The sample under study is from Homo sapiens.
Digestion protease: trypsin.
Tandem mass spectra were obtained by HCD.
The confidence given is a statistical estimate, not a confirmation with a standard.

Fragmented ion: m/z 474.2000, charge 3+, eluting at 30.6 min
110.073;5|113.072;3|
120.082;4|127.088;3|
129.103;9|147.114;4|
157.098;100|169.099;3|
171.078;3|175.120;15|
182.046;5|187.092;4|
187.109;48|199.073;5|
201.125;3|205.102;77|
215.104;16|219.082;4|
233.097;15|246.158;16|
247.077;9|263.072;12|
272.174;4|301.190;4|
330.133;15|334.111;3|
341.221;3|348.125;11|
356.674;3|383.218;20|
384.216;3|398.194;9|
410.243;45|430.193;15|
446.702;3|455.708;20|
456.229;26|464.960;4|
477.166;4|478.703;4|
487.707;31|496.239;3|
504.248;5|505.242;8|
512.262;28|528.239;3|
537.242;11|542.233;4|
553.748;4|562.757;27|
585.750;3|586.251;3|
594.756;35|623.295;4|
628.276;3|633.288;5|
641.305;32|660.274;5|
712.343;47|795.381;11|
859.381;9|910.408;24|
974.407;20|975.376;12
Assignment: TMDVDM(ox)AEEHAR (confidence 99%)
PTMs: oxidation on M6; Elemental formula: C55H89N17O23S2; Calculated mass: 1419.5759 Da; Mass error: +1.6 ppm; Explained intensity: 70%; From protein: Melanoma-associated antigen D4 (MAGED4, Q96JG8); Protein positions: 618-629; Taxon: Homo sapiens; Observed mass: 1419.578 Da
Fragment annotation:
110.073;5 immonium H|113.072;3 unassigned|
120.082;4 unassigned|127.088;3 unassigned|
129.103;9 unassigned|147.114;4 unassigned|
157.098;100 unassigned|169.099;3 unassigned|
171.078;3 unassigned|175.120;15 y1|
182.046;5 unassigned|187.092;4 unassigned|
187.109;48 int(DV-CO)|199.073;5 unassigned|
201.125;3 unassigned|205.102;77 a2|
215.104;16 int(DV)|219.082;4 int(M(ox)A)|
233.097;15 b2|246.158;16 y2|
247.077;9 int(MD)|263.072;12 int(DM(ox))|
272.174;4 unassigned|301.190;4 unassigned|
330.133;15 int(DVD)|334.111;3 int(DM(ox)A)|
341.221;3 unassigned|348.125;11 b3|
356.674;3 y6++|383.218;20 y3|
384.216;3 unassigned|398.194;9 y7-CH4SO++|
410.243;45 unassigned|430.193;15 y7++|
446.702;3 unassigned|455.708;20 y8-CH4SO++|
456.229;26 unassigned|464.960;4 unassigned|
477.166;4 int(DVDM(ox))|478.703;4 y8-H2O++|
487.707;31 y8++|496.239;3 unassigned|
504.248;5 unassigned|505.242;8 y9-CH4SO++|
512.262;28 y4|528.239;3 y9-H2O++|
537.242;11 y9++|542.233;4 unassigned|
553.748;4 unassigned|562.757;27 y10-CH4SO++|
585.750;3 y10-H2O++|586.251;3 y10-H2O++ isotope|
594.756;35 y10++|623.295;4 y5-H2O|
628.276;3 y11-CH4SO++|633.288;5 unassigned|
641.305;32 y5|660.274;5 y11++|
712.343;47 y6|795.381;11 y7-CH4SO|
859.381;9 y7|910.408;24 y8-CH4SO|
974.407;20 y8|975.376;12 unassigned